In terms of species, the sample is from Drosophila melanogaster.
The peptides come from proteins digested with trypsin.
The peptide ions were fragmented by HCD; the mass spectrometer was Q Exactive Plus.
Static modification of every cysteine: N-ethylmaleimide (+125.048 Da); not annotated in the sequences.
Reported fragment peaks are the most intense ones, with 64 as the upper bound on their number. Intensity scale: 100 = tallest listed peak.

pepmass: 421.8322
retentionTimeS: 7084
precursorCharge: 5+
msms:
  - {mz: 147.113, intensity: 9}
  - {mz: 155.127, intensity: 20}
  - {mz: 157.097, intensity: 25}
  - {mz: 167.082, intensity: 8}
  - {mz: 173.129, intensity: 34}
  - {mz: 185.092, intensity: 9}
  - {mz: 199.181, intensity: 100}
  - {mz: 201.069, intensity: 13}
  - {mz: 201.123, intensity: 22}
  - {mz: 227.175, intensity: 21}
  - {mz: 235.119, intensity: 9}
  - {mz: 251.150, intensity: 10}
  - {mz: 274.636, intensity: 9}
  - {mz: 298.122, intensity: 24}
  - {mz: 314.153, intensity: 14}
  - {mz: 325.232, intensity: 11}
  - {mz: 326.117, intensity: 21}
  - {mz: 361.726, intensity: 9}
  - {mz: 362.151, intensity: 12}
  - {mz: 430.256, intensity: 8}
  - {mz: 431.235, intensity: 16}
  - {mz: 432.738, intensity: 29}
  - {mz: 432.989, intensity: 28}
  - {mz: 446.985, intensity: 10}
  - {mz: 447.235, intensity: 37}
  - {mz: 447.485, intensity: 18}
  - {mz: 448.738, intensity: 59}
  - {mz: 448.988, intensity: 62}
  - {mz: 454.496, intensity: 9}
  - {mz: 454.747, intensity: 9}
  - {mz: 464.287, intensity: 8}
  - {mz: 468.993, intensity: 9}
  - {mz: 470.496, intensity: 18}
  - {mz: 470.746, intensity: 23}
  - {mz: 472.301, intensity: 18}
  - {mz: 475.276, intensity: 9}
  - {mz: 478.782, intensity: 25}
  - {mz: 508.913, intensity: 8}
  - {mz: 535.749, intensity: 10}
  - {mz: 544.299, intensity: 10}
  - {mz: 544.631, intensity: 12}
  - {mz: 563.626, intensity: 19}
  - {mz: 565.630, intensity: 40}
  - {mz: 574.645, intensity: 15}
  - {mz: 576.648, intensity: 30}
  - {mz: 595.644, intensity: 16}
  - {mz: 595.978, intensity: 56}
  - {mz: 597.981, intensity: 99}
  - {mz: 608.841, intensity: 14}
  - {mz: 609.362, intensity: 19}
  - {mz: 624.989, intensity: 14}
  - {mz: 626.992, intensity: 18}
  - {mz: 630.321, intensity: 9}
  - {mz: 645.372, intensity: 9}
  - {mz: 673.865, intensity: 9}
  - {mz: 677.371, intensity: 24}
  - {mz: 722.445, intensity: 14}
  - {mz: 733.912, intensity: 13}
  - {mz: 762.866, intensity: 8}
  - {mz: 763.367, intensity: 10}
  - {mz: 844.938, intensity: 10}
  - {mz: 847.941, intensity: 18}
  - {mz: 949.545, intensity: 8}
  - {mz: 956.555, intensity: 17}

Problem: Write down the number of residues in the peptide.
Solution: Residue count: 17.

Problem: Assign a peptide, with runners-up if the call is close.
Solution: LLSPCLHM(ox)LPHLHFGLK(+8) (prob. 99%)

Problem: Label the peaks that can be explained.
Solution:
y1 155.127
a2 199.181
b2 227.175
y3 325.232
y6++ 361.726
y7++ 430.256
y4 472.301
y8++ 478.782
y13+++ 565.630
y14+++ 597.981
y10++ 608.841
y5 609.362
y15+++ 626.992
y11-CH4SO++ 645.372
y11++ 677.371
y6 722.445
y12++ 733.912
y13++ 847.941
y8 956.555

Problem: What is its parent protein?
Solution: Lysine--tRNA ligase (Aats-lys-RC, G7H7Z0), residues 221 to 237; the same sequence is also encoded elsewhere (other genes: 1).

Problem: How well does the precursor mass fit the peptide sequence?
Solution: Since the calculated m/z is 421.8314, the error works out to +1.9 ppm.